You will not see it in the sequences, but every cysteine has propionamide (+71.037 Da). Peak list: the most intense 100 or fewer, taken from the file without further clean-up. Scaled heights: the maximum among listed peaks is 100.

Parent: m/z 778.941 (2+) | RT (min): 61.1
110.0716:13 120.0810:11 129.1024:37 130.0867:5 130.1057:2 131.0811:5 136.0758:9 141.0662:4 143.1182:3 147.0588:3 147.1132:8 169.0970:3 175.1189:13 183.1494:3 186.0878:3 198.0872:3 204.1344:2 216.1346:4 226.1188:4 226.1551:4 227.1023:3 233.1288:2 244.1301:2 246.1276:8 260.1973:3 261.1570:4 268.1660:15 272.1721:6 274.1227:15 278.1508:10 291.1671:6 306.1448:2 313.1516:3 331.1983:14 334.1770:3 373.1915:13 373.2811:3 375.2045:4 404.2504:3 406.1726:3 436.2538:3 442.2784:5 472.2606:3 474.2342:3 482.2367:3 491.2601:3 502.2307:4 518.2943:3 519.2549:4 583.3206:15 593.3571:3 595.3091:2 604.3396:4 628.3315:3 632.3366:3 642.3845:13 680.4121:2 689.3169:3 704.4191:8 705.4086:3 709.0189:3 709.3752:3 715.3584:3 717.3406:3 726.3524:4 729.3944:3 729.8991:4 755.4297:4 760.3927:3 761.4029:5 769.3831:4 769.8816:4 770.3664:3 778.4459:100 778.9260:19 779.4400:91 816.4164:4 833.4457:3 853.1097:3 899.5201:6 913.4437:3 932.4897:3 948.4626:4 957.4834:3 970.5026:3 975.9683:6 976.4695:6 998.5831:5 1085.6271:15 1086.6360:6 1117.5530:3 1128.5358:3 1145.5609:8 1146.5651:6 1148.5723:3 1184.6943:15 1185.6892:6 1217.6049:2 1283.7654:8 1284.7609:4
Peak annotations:
147.1132	y1
331.1983	y3
642.3845	y6
899.5201	y8
998.5831	y9
1085.6271	y10
1184.6943	y11
1283.7654	y12
274.1227	b2
373.1915	b3
472.2606	b4
129.1024	y1-H2O
130.0867	y1-NH3
216.1346	y2-H2O
769.3831	b7-H2O
246.1276	a2
130.1057	y1-H2O M+1
1086.6360	y10 M+1
1185.6892	y11 M+1
1284.7609	y12 M+1
Proposed sequence: VCVVSVEKPTLPSK
ID confidence: high
PTMs: only the fixed ones
From protein: DNA-directed RNA polymerase, mitochondrial (POLRMT, O00411)
Residues: 412-425
Order not shown by the fragments: V1-C2, E7-K8, P9-L11, P12-S13

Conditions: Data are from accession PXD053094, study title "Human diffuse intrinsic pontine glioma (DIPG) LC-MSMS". The sample comes from Homo sapiens. Sample conditions: material: anti-Flag immunoprecipitate from whole-cell lysate; extract: Flag affinity pull-down, SDS-PAGE gel bands. The digesting enzyme was trypsin. These are HCD spectra acquired on Q Exactive HF.